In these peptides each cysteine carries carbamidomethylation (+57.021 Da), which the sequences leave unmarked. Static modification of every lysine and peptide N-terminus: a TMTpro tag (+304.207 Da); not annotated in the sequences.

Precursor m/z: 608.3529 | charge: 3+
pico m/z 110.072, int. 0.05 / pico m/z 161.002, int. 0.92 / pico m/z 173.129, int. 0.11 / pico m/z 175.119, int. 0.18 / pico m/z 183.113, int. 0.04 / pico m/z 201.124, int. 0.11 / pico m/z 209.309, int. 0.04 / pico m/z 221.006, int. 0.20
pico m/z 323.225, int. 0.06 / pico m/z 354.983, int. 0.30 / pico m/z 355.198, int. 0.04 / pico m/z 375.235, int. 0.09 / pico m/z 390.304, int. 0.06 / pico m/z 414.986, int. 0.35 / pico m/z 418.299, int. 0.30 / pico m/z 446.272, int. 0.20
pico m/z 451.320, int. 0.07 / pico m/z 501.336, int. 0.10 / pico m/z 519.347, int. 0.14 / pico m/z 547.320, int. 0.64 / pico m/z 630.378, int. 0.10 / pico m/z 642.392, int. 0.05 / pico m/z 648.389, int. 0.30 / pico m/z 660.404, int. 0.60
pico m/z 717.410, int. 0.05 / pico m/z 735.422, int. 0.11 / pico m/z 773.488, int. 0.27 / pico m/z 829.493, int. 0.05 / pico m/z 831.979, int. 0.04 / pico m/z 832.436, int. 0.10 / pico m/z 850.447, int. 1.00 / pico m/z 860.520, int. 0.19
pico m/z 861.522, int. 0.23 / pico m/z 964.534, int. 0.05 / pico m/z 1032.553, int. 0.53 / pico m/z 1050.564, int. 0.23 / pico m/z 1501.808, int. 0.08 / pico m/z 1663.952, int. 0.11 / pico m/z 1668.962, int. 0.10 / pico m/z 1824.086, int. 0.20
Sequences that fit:
  ITESDLSLLTASIR 99%
Modifications: only the fixed ones; Error: -0.2 ppm; Explained intensity: 66%; Source protein: Filamin-C (FLNC, A0A9F5IMK9); Position in protein: 1972-1985; Species: Python bivittatus; Order not fixed by the main ion series: S12-I13
Labelled peaks: 175.119 y1 +R, 375.235 y3 +SI, 446.272 y4 +A, 547.320 y5 +T, 660.404 y6 +L, 773.488 y7 +L, 860.520 y8 +S, 418.299 b1 +I, 519.347 b2 +T, 648.389 b3 +E, 735.422 b4 +S, 850.447 b5 +D, 1050.564 b7 +LS, 642.392 y6-H2O, 501.336 b2-H2O, 630.378 b3-H2O, 717.410 b4-H2O, 832.436 b5-H2O, 1032.553 b7-H2O, 390.304 a1, 173.129 internal LS-CO, 183.113 internal LS-H2O, 201.124 internal LS

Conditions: Taxon: Python bivittatus. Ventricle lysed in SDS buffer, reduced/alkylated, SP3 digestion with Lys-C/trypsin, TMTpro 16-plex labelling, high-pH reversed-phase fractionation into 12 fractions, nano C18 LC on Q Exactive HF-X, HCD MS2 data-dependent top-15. Sample details: material: heart ventricle tissue; mixed: pooled feeding timepoints (TMT multiplex). enzyme=trypsin. Analysis was carried out on Q Exactive HF-X. Multiply charged fragments may be listed at their singly charged m/z, since the data were charge-deconvoluted.